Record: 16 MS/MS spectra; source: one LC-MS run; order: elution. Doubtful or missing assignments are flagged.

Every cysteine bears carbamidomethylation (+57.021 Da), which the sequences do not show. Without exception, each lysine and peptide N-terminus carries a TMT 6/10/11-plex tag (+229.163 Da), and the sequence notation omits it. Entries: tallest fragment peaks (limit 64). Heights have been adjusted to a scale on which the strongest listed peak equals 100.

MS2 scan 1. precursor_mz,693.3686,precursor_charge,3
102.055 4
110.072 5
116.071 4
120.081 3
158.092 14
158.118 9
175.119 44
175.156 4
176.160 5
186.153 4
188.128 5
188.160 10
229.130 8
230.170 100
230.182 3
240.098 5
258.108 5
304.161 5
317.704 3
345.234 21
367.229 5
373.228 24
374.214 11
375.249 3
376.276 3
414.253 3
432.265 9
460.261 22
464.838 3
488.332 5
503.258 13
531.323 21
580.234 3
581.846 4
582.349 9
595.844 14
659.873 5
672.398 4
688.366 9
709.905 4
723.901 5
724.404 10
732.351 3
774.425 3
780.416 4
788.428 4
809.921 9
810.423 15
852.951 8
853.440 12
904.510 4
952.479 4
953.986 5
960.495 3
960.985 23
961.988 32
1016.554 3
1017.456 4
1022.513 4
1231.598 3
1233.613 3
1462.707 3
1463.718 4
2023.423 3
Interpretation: E[+14.0157]SPFKEQQEEQAR
Match confidence: 90%
Theoretical neutral mass: 2077.0846 Da | Order not fixed by the main ion series: P3-K5, Q11-A12
Assignments: Imm-E 102.055; Imm-F 120.081; y1-NH3 158.092; y1 175.119; y2-NH3 229.130; whole tag 230.170; EQ-H2O internal 240.098; EQ internal 258.108; a1 345.234; b1 373.228; y3 374.214; a2 432.265; b2 460.261; y4 503.258; b5²⁺ 531.323; b6²⁺ 595.844; b7²⁺ 659.873; b8²⁺ 723.901; b9²⁺ 788.428; y11²⁺ 809.921; y11²⁺ 13C 810.423; b10²⁺ 852.951; y12²⁺ 853.440; y8 1017.456

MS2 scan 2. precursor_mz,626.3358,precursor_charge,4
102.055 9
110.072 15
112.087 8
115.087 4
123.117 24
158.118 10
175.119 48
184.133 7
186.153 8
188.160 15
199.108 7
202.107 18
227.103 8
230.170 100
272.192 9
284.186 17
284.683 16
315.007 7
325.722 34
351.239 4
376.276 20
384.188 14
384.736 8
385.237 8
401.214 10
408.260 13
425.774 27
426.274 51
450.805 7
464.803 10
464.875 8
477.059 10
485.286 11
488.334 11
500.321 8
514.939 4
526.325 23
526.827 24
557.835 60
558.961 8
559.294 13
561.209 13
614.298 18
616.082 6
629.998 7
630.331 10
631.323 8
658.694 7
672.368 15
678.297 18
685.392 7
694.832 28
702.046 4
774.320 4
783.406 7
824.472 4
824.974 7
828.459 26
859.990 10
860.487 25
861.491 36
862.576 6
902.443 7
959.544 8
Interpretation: NKGGLADCREN[+0.9840]GVGITPER
Match confidence: 95%
Theoretical neutral mass: 2501.3062 Da | Order not fixed by the main ion series: N1-K2, C8-N11, G12-V13, I15-T16, P17-E18
Assignments: Imm-E 102.055; Imm-R-NH3 112.087; y1 175.119; whole tag 230.170; b2²⁺ 351.239; y3-NH3 384.188; y3 401.214; b4²⁺ 408.260; b5²⁺ 464.803; b6²⁺ 500.321; b7²⁺ 557.835; b11³⁺ 558.961; b11³⁺ 13C 559.294; DCRE internal 561.209; b14³⁺ 629.998; b14³⁺ 13C 630.331; y6 672.368; y12²⁺ 694.832; y8 828.459

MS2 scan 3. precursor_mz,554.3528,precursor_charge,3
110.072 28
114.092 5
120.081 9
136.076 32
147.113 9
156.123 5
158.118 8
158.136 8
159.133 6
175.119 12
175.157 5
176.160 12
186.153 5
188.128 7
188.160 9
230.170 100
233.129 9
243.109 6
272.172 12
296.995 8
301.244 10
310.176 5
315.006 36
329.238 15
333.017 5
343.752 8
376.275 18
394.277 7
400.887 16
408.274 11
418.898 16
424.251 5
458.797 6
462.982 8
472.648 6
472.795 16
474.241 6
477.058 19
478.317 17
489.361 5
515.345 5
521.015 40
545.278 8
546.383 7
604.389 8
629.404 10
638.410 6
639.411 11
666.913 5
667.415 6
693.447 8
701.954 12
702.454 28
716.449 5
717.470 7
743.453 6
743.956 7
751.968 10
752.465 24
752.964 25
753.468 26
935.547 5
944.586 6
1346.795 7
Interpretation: VKEESKPR with an M+1 precursor
Match confidence: 80%
Assignments: y1 175.119; whole tag 230.170; y2 272.172; a1 301.244; b1 329.238; b2²⁺ 343.752; b3²⁺ 408.274; b4²⁺ 472.795; b4 944.586

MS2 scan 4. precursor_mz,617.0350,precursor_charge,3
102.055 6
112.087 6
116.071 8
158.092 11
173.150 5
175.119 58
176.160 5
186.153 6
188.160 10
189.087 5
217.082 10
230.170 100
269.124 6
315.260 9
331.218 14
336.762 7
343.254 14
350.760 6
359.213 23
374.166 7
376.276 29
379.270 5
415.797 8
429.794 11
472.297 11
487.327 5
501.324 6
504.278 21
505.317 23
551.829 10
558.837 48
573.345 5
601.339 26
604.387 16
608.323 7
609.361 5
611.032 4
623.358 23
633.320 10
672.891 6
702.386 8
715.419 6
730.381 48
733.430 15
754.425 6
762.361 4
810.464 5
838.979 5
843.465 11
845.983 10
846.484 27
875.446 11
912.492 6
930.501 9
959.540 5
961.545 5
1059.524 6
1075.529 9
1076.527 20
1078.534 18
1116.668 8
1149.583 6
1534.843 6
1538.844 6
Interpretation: LKGTE[+14.0157]DEVEK
Match confidence: 85%
Theoretical neutral mass: 1848.0813 Da | Order not fixed by the main ion series: none
Assignments: Imm-E 102.055; whole tag 230.170; a1 315.260; b1 343.254; b2²⁺ 350.760; y1 376.276; b3²⁺ 379.270; b4²⁺ 429.794; b5²⁺ 501.324; y2 505.317; b6²⁺ 558.837; y3 604.387; parent-H2O³⁺ 611.032; b7²⁺ 623.358; b8²⁺ 672.891; y4-H2O 715.419; y4 733.430; y7-NH3 1075.529; b6 1116.668; y8 1149.583

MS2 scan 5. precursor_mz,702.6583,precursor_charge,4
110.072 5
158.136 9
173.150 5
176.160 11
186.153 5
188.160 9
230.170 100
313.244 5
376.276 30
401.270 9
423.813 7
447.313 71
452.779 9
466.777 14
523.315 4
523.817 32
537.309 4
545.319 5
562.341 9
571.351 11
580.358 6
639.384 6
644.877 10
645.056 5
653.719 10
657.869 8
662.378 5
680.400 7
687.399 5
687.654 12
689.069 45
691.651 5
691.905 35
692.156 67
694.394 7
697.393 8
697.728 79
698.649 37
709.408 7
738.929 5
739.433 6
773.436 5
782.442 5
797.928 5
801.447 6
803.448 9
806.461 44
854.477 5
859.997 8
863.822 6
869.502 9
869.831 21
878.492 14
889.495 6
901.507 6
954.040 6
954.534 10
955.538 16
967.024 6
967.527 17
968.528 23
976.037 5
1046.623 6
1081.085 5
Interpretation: SEKERIEAQNKPFDAK with an M+1 precursor
Match confidence: 40%
Alternative assignments: SEKERIEAQ[+0.9840]NKPFDAK, 35%; SEKERIEAQN[+0.9840]KPFDAK, 15%
The extra dalton could be deamidation or an isotope peak.
Assignments (first sequence): whole tag 230.170; y1 376.276; y2 447.313; b4²⁺ 466.777; y3-NH3 545.319; y3 562.341; y7²⁺ 639.384; y4 709.408; y9²⁺ 738.929; y9²⁺ 13C 739.433; y10²⁺ 803.448; y5 806.461; y11²⁺ 859.997

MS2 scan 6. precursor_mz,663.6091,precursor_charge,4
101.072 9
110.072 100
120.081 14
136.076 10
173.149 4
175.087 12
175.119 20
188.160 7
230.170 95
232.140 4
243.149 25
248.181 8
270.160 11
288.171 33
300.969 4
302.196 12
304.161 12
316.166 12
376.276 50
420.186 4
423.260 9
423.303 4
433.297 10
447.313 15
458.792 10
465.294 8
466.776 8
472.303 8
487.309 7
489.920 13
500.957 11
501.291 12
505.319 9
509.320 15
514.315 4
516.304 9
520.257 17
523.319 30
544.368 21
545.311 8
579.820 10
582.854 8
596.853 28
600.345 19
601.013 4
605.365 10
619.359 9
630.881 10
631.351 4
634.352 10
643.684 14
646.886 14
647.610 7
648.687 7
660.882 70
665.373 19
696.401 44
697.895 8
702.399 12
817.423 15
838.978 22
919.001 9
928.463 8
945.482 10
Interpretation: EKESLFQAHIQDM[+15.9949]NEK with an M+1 precursor
Match confidence: 95%
Theoretical neutral mass: 2649.4041 Da | Order not fixed by the main ion series: E1-E3, H9-M13
Assignments: Imm-Q 101.072; Imm-H 110.072; Imm-F 120.081; whole tag 230.170; y1 376.276; b3²⁺ 423.260; b4²⁺ 466.776; y2-H2O 487.309; y2 505.319; b5-H2O²⁺ 514.315; b5²⁺ 523.319; b6²⁺ 596.853; y3 619.359; b7²⁺ 660.882; b8²⁺ 696.401; y4-CH4SO 702.399; y5-CH4SO 817.423; y6-CH4SO 945.482

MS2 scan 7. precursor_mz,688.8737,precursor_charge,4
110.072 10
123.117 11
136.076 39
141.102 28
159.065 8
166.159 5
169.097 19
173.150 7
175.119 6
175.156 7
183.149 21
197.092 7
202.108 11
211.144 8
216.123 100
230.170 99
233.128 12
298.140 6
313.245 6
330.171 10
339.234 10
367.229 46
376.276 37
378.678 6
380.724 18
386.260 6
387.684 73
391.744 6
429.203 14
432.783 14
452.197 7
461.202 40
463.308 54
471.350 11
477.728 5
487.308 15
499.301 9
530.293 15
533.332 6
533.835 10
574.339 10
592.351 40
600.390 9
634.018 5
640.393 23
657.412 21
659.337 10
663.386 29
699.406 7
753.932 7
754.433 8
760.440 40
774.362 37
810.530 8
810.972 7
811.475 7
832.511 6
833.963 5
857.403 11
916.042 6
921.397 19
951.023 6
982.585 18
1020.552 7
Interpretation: HYEDM[+15.9949]PLLKEPYPAESK with an M+2 precursor
Match confidence: 99%
Theoretical neutral mass: 2749.4605 Da | Order not fixed by the main ion series: P6-L8, K9-E10, P11-Y12
Assignments: Imm-H 110.072; Imm-Y 136.076; PA-CO internal 141.102; PA internal 169.097; PL-CO internal 183.149; PL internal 211.144; whole tag 230.170; PAE internal 298.140; b3²⁺ 330.171; a1 339.234; b1 367.229; y1 376.276; b4-H2O²⁺ 378.678; y5²⁺ 380.724; b4²⁺ 387.684; b5-H2O²⁺ 452.197; b5²⁺ 461.202; y2 463.308; LK internal 471.350; KE internal 487.308; b2 530.293; y3-H2O 574.339; y3 592.351; LKE internal 600.390; b3 659.337; y4 663.386; y9²⁺ 753.932; y9²⁺ 13C 754.433; y5 760.440; b4 774.362; PLLKE internal 810.530; b5-CH4SO 857.403; b5 921.397; y7 1020.552

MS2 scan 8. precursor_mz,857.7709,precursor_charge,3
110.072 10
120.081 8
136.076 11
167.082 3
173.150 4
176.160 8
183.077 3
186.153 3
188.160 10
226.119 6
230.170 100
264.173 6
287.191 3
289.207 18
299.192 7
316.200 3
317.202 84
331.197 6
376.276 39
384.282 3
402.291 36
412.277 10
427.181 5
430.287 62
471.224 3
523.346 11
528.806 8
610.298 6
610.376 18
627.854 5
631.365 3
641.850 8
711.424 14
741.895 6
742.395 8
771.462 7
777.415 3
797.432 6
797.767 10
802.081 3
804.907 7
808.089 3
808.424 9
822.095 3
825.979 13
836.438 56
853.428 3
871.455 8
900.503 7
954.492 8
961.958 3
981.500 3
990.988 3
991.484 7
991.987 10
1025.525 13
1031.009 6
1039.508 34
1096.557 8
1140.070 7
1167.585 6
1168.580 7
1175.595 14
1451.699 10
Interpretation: SLPPFERPEAEAM[+15.9949]CTSFK
Match confidence: 99%
Theoretical neutral mass: 2570.2915 Da | Order not fixed by the main ion series: P3-F5, P8-E9, A10-E11
Assignments: Imm-F 120.081; whole tag 230.170; a1 289.207; b1 317.202; y1 376.276; a2 402.291; b2-H2O 412.277; PEAE internal 427.181; b2 430.287; PPFE internal 471.224; y2 523.346; b7²⁺ 528.806; y3 610.376; b9²⁺ 641.850; y4 711.424; b11²⁺ 741.895; b11²⁺ 13C 742.395; b5 771.462; b12²⁺ 777.415; parent-CH4SO³⁺ 836.438; y5 871.455; b6 900.503; y6-CH4SO 954.492; y7-CH4SO 1025.525; y11-CH4SO 1451.699

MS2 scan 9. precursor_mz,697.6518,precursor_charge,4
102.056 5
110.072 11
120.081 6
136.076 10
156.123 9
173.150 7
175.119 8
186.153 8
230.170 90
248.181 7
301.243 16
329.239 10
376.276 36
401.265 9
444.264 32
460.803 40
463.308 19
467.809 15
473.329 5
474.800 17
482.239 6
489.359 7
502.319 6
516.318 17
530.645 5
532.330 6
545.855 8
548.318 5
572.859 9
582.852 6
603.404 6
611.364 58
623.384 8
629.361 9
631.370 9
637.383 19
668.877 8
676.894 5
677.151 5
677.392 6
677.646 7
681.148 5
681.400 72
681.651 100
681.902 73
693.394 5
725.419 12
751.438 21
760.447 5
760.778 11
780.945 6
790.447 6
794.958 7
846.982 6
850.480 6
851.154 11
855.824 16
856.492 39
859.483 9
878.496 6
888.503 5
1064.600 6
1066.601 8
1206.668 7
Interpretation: VDKFM[+15.9949]IELDGTENKSK with an M+1 precursor
Match confidence: 99%
Theoretical neutral mass: 2785.5707 Da | Order not fixed by the main ion series: I6-E7, N13-K14
Assignments: Imm-E 102.056; Imm-F 120.081; whole tag 230.170; a1 301.243; b1 329.239; y1 376.276; b3²⁺ 401.265; b2 444.264; y2 463.308; y4²⁺ 467.809; b4²⁺ 474.800; y5²⁺ 532.330; b5²⁺ 548.318; y6²⁺ 582.852; y7²⁺ 611.364; y8²⁺ 668.877; parent-CH4SO⁴⁺ 681.400; parent-CH4SO⁴⁺ 13C 681.651; parent-CH4SO⁴⁺ 13C2 681.902; y9²⁺ 725.419

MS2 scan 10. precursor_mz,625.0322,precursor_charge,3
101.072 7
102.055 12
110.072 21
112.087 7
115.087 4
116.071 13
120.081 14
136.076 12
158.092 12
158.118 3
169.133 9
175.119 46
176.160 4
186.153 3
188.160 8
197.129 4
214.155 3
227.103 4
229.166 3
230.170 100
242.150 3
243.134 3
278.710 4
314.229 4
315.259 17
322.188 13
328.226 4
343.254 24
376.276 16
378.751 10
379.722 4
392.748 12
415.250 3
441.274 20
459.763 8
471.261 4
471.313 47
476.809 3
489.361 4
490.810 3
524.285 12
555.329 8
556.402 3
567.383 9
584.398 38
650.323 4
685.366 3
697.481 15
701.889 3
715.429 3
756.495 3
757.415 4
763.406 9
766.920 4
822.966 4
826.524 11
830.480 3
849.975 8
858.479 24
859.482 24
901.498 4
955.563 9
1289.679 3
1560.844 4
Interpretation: LQLLEEE[+14.0157]NKER
Match confidence: 45%
Alternative assignments: LQLLEEENKE[+14.0157]R, 45%
The doubt is over which residue is modified.
Assignments (first sequence): Imm-Q 101.072; Imm-E 102.055; Imm-R-NH3 112.087; y1-NH3 158.092; y1 175.119; whole tag 230.170; a1 315.259; b1 343.254; y4-NH3²⁺ 379.722; y5²⁺ 459.763; b2 471.313; y6²⁺ 524.285; a3 556.402; b3 584.398; b4 697.481; y9²⁺ 701.889; b5 826.524; y5-NH3 901.498; b6 955.563; y8 1289.679

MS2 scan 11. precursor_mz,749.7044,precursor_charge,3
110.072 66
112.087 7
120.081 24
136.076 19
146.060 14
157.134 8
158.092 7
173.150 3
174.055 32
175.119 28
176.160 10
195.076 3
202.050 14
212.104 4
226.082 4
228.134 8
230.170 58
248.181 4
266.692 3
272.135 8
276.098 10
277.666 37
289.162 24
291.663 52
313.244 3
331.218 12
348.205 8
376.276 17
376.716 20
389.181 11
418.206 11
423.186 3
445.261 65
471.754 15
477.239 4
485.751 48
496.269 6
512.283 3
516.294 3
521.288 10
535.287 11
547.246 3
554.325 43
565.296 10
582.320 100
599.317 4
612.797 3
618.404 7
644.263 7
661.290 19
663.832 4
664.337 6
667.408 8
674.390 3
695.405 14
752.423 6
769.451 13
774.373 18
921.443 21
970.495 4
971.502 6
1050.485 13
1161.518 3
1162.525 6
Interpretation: TNHIGW[+31.9898]VQEFLNEENR
Match confidence: 90%
Theoretical neutral mass: 2246.0919 Da | Order not fixed by the main ion series: none
Assignments: Imm-H 110.072; Imm-R-NH3 112.087; Imm-F 120.081; y1-NH3 158.092; y1 175.119; VQ internal 228.134; whole tag 230.170; y2-NH3 272.135; GW[+31.9898] internal 276.098; y2 289.162; b3²⁺ 291.663; b1 331.218; b4²⁺ 348.205; b5²⁺ 376.716; IGW[+31.9898] internal 389.181; y3 418.206; b2 445.261; b6-NH3²⁺ 477.239; b6²⁺ 485.751; b7²⁺ 535.287; y4 547.246; a3 554.325; b3-NH3 565.296; b3 582.320; b8²⁺ 599.317; y5-NH3 644.263; y5 661.290; b9²⁺ 663.832; a4 667.408; b4 695.405; b5 752.423; y6 774.373; y7 921.443; b6 970.495; y8 1050.485; y9-NH3 1161.518

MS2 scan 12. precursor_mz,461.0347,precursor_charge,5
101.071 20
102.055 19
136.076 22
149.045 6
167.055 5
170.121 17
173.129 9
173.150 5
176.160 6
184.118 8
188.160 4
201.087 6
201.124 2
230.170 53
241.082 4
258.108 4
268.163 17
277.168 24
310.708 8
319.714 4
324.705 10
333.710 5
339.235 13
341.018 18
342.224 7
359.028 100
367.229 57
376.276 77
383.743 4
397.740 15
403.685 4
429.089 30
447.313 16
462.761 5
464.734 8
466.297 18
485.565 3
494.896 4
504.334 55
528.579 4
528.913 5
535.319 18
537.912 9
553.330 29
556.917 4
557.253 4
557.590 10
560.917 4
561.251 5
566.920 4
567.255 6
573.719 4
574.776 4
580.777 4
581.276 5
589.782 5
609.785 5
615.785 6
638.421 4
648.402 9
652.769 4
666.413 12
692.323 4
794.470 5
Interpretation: HVSIQEAESYAESVGAK plus a calcium ion in place of two protons (+37.947 Da), site not determined
Match confidence: 90%
Assignments: Imm-Q 101.071; Imm-E 102.055; Imm-Y 136.076; SI-CO internal 173.129; b1²⁺ 184.118; EA internal 201.087; SI internal 201.124; whole tag 230.170; QE internal 258.108; b3-H2O²⁺ 268.163; b3²⁺ 277.168; b4-H2O²⁺ 324.705; b4²⁺ 333.710; a1 339.235; b1 367.229; y1 376.276; b5²⁺ 397.740; y2 447.313; y7²⁺ 464.734; b2 466.297; y3 504.334; b3-H2O 535.319; b3 553.330; y9-H2O²⁺ 580.777; y9-H2O²⁺ 13C 581.276; y9²⁺ 589.782; a4 638.421; b4-H2O 648.402; b4 666.413; b5 794.470

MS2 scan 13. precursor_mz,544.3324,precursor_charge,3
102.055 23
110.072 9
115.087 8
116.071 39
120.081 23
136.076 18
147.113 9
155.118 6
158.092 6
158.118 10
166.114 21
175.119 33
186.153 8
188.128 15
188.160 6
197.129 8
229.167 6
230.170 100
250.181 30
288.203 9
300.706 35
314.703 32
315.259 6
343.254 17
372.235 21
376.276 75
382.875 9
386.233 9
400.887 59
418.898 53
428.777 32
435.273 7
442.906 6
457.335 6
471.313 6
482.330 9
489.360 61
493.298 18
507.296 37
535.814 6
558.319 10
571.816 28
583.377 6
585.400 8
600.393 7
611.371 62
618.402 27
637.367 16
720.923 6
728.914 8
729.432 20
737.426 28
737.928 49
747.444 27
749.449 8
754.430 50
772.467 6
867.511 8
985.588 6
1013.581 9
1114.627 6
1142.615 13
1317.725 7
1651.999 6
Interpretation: LREE[+14.0157]IEELK
Match confidence: 90%
Theoretical neutral mass: 1629.9707 Da | Order not fixed by the main ion series: none
Assignments: Imm-E 102.055; whole tag 230.170; b2²⁺ 250.181; b3²⁺ 314.703; a1 315.259; b1 343.254; y1 376.276; b4²⁺ 386.233; b2-NH3 482.330; y2 489.360; b6²⁺ 507.296; b7²⁺ 571.816; y3-H2O 600.393; b3-NH3 611.371; y3 618.402; y4-H2O 729.432; y4 747.444; b4-NH3 754.430; b5-NH3 867.511; a6 985.588; b6 1013.581; y7-H2O 1114.627; b7 1142.615

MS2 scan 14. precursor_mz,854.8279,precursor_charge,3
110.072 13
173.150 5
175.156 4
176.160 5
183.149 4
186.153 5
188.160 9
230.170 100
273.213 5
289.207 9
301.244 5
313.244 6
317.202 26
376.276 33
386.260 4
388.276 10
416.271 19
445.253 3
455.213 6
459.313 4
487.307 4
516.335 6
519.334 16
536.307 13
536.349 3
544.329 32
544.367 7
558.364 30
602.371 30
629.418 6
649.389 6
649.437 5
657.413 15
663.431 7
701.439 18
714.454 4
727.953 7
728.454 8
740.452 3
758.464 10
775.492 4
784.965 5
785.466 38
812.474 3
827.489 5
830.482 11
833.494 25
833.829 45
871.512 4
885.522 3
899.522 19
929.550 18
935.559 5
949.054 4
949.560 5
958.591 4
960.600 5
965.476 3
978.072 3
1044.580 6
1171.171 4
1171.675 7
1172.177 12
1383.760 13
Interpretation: SVQITKPLEDVEVM[+15.9949]E[+14.0157]K
Match confidence: 90%
Theoretical neutral mass: 2561.4595 Da | Order not fixed by the main ion series: P7-L8, V11-E12
Assignments: whole tag 230.170; a1 289.207; b1 317.202; y1 376.276; a2 388.276; b2 416.271; PLED internal 455.213; a3 516.335; y2 519.334; b3 544.329; b6²⁺ 558.364; y3-CH4SO 602.371; a4 629.418; b4 657.413; b8²⁺ 663.431; y4-CH4SO 701.439; b9²⁺ 727.953; b9²⁺ 13C 728.454; b5-H2O 740.452; b5 758.464; b10²⁺ 785.466; y5-CH4SO 830.482; parent-CH4SO³⁺ 833.494; parent-CH4SO³⁺ 13C 833.829; b12²⁺ 899.522; y6-CH4SO 929.550; b13²⁺ 949.054; b13²⁺ 13C 949.560; y7-CH4SO 1044.580; y10-CH4SO 1383.760

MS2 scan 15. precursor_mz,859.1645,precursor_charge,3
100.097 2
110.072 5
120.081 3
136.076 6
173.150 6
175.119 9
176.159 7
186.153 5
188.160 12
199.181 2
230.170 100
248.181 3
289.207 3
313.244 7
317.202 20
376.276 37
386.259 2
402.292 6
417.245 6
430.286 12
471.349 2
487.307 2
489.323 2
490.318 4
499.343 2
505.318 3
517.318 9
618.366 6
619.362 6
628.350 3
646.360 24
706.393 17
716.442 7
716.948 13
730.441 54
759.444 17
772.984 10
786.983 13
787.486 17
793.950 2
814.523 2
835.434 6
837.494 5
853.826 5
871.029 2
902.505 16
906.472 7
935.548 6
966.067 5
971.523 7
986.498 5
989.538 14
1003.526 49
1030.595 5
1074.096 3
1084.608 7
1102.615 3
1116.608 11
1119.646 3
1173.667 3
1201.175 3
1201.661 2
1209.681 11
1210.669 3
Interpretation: SLSELE[+14.0157]SLKLPAESNEK
Match confidence: 90%
Theoretical neutral mass: 2574.4725 Da | Order not fixed by the main ion series: none
Assignments: whole tag 230.170; a1 289.207; b1 317.202; y1 376.276; a2 402.292; b2 430.286; LK internal 471.349; y2-H2O 487.307; a3 489.323; y2 505.318; b3 517.318; a4 618.366; y3 619.362; b4-H2O 628.350; b4 646.360; y4 706.393; b9²⁺ 730.441; b5 759.444; b10²⁺ 786.983; b10²⁺ 13C 787.486; y5 835.434; y11²⁺ 837.494; b12²⁺ 871.029; b6 902.505; y6 906.472; b13²⁺ 935.548; b7-H2O 971.523; y7-NH3 986.498; b7 989.538; y7 1003.526; b8-H2O 1084.608; b8 1102.615; y8 1116.608

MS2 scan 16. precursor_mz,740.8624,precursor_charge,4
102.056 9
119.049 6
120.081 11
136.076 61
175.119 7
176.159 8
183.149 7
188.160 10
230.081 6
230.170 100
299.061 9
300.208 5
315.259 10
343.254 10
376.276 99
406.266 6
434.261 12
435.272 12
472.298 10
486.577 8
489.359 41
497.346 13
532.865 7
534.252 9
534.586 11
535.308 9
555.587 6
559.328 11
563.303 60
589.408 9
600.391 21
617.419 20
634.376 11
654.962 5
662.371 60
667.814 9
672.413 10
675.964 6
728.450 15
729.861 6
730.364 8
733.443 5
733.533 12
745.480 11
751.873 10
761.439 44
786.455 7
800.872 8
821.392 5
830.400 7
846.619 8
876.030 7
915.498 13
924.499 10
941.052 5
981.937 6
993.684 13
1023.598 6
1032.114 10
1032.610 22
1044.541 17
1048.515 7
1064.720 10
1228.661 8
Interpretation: GFEVVYM[+15.9949]TEPIDEYCVQQLK with a potassium ion in place of a proton (+37.956 Da) (unlocalised)
Match confidence: 85%
Assignments: Imm-E 102.056; Imm-F 120.081; Imm-Y 136.076; whole tag 230.170; y1 376.276; a2 406.266; b2 434.261; y2 489.359; a3 535.308; b3 563.303; y3-NH3 600.391; y3 617.419; a4 634.376; b4 662.371; y4-NH3 728.450; a5 733.443; y4 745.480; b5 761.439; y11-H2O²⁺ 821.392; y11²⁺ 830.400; b6 924.499

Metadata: The sample analysed here came from Mus musculus. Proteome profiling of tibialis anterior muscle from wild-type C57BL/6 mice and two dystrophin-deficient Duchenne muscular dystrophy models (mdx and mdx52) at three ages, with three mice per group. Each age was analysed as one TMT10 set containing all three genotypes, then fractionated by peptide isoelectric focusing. Experimental condition: strain: C57BL/6 background; material: tibialis anterior muscle; health: mixed: healthy and Duchenne muscular dystrophy models; multiplexed genotypes: wild type, mdx, mdx52 (3 mice each); fraction: IEF fraction 72. The proteins were cleaved with trypsin. MS instrument: Q Exactive | fragmentation: HCD.